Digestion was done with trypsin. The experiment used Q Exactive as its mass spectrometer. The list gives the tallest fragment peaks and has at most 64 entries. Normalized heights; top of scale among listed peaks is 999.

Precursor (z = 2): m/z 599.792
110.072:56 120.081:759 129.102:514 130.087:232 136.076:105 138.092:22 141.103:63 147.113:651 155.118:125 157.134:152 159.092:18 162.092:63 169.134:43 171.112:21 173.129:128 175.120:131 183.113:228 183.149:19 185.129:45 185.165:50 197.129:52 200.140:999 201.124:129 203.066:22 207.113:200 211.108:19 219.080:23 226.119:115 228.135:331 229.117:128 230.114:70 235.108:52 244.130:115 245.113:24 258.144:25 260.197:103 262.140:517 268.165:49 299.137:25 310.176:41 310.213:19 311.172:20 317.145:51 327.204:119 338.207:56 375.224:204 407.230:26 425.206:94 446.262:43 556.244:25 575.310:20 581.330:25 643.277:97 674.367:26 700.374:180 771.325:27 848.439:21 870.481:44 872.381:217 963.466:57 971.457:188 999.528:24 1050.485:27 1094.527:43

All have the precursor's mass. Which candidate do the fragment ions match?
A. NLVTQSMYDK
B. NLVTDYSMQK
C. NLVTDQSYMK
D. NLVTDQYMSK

Option A. Matched ions (b and y): 9 for A, 6 for B, 6 for C and 6 for D.

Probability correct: 99%
Peaks accounted for: 200.140 (a2), 147.113 (y1), 262.140 (y2), 129.102 (y1-H2O), 228.135 (b2), 130.087 (y1-NH3), 183.113 (VT-H2O internal), 872.381 (y7), 971.457 (y8), 201.124 (VT internal), 173.129 (VT-CO internal), 327.204 (b3), 244.130 (y2-H2O), 136.076 (immonium Y), 643.277 (y5), 425.206 (y3), 230.114 (TQ internal), 317.145 (TQS internal), 310.176 (b3-NH3), 556.244 (y4), 299.137 (TQS-H2O internal), 245.113 (y2-NH3), 219.080 (SM internal), 211.108 (b2-NH3)